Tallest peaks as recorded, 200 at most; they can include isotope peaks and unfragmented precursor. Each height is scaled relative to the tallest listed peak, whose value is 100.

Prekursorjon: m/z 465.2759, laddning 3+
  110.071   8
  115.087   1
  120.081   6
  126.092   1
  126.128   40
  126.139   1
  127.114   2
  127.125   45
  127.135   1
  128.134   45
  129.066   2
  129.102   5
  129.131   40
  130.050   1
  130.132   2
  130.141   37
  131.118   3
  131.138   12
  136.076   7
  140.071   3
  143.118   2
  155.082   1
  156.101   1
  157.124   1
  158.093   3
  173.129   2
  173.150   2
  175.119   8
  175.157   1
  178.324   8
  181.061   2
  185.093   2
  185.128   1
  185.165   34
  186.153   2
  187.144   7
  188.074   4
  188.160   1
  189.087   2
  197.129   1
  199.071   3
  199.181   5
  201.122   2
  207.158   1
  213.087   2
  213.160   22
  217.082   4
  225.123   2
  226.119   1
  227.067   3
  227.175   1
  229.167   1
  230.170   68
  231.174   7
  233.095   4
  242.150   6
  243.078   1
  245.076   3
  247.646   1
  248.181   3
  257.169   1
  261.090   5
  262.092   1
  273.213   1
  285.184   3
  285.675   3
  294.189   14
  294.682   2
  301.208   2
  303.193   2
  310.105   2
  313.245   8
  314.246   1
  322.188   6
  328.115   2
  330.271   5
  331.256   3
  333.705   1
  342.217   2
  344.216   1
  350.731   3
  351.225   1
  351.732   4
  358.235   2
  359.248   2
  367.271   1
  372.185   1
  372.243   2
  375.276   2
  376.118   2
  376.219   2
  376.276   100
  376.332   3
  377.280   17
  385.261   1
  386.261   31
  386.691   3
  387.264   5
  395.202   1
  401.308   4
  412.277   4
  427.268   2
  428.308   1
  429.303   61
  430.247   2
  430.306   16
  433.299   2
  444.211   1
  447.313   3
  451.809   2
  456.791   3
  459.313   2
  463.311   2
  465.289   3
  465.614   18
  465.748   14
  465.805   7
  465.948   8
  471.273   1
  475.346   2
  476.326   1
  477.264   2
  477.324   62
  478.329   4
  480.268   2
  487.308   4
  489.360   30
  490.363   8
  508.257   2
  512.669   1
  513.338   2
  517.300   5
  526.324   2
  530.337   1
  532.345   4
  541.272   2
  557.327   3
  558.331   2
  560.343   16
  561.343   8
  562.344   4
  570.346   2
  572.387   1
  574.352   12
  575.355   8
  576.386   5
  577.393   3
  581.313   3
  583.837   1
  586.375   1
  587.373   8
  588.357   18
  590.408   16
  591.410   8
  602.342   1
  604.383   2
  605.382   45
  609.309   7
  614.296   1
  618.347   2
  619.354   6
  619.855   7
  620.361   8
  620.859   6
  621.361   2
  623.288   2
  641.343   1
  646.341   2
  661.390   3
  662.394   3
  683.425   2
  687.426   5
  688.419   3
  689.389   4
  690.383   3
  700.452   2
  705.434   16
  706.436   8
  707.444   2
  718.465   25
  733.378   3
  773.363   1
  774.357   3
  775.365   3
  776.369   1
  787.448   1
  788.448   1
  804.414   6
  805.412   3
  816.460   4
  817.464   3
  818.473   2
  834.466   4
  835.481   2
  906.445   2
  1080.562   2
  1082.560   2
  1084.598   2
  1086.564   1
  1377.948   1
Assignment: AK[TMT6plex]MEDTLK[TMT6plex]
Confidence in the match: 99%
Next best: n/a
Elemental formula: C55[13C]8H110N12[15N]2O18S; Calculated monoisotopic mass: 1392.8052 Da; Precursor mass error: +0.5 ppm; Cleavages seen: 6 of 7; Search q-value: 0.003; Observed mass: 1392.806 Da
Matched peaks: 126.128 (tag reporter) | 127.125 (tag reporter) | 127.135 (tag reporter) | 128.134 (tag reporter) | 129.131 (tag reporter) | 130.132 (tag reporter) | 130.141 (tag reporter) | 131.138 (tag reporter) | 230.170 (whole tag) | 231.174 (whole tag isotope) | 344.216 (y4-H2O^2) | 359.248 (y1-NH3) | 376.118 (int(MED)) | 376.276 (y1) | 377.280 (y1 isotope) | 401.308 (a2) | 412.277 (b2-NH3) | 429.303 (b2) | 430.306 (b2 isotope) | 489.360 (y2) | 490.363 (y2 isotope) | 532.345 (a3) | 560.343 (b3) | 561.343 (b3 isotope) | 562.344 (b3 2nd isotope) | 590.408 (y3) | 591.410 (y3 isotope) | 618.347 (int(K[TMT6plex]ME)) | 661.390 (a4) | 687.426 (y4-H2O) | 689.389 (b4) | 705.434 (y4) | 706.436 (y4 isotope) | 707.444 (y4 2nd isotope) | 733.378 (int(K[TMT6plex]MED)) | 804.414 (b5) | 805.412 (b5 isotope) | 816.460 (y5-H2O) | 817.464 (y5-H2O isotope) | 818.473 (y5-H2O 2nd isotope)

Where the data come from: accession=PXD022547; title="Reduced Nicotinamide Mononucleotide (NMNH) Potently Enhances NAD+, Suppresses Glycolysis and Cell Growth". The sample comes from Homo sapiens. The study tests whether reduced nicotinamide mononucleotide (NMNH) raises NAD+ and NADH more strongly than NMN and how it affects glycolysis, the TCA cycle and cell growth. Proteomics of human cultured cells treated with NMNH or control used TMT sixplex labelling, so each run holds a mix of conditions, apparently split into HPLC fractions. Proteolysis: trypsin. These are HCD spectra acquired on Orbitrap Fusion Lumos.